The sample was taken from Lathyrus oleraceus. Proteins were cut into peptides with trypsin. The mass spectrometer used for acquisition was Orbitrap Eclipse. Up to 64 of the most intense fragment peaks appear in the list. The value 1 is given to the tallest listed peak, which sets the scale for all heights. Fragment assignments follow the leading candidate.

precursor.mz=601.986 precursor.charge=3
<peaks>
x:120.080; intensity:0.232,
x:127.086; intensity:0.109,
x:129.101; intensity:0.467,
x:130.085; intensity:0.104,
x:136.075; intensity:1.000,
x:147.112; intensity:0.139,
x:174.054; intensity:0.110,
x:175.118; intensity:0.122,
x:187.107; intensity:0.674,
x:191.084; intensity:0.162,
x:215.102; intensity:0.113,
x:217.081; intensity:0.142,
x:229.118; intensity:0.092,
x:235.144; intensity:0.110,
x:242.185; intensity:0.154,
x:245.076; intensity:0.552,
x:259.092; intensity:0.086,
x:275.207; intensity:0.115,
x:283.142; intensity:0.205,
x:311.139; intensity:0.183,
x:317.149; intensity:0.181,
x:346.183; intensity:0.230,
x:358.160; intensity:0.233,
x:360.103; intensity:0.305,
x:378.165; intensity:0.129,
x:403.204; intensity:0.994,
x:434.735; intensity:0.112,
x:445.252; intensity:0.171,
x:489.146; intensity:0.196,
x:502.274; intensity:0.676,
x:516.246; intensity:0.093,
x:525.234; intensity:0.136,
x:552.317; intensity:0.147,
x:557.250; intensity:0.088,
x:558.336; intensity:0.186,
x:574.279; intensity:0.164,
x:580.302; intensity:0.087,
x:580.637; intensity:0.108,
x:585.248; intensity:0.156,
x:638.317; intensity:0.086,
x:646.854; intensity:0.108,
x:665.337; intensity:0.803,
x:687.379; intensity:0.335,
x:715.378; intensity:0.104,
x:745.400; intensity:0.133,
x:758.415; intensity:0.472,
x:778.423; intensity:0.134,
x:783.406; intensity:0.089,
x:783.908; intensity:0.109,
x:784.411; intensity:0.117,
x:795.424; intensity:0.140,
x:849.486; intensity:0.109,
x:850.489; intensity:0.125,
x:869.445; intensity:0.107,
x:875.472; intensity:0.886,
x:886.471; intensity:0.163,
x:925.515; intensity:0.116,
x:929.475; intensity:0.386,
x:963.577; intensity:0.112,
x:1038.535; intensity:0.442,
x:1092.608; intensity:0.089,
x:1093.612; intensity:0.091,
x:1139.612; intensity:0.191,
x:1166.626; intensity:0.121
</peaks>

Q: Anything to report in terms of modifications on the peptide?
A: No, none.

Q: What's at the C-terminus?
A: Arginine (R)

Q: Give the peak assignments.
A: 120.080 (imm F) | 136.075 (imm Y) | 175.118 (y1) | 187.107 (a2) | 215.102 (b2) | 242.185 (internal-LK) | 283.142 (internal-YF-CO) | 311.139 (internal-YF) | 346.183 (y3) | 378.165 (b3) | 403.204 (y4) | 502.274 (y5) | 525.234 (b4) | 552.317 (internal-YFLK) | 638.317 (b5) | 665.337 (y6) | 778.423 (y7) | 795.424 (y13++) | 875.472 (y8) | 929.475 (b7) | 1038.535 (y9) | 1139.612 (b9) | 1166.626 (y10)

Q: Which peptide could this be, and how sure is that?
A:
* DVYFLKYPLYVGGNR (confidence 0.99)

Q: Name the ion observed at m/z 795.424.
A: The ion observed at m/z 795.424 is y13++. It represents the last 13 residues (YFLKYPLYVGGNR), charge 2+.

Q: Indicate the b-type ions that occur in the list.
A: b2, b3, b4, b5, b7 and b9.

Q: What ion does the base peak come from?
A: The ion observed at m/z 136.075 is imm Y. It represents the immonium ion of tyrosine.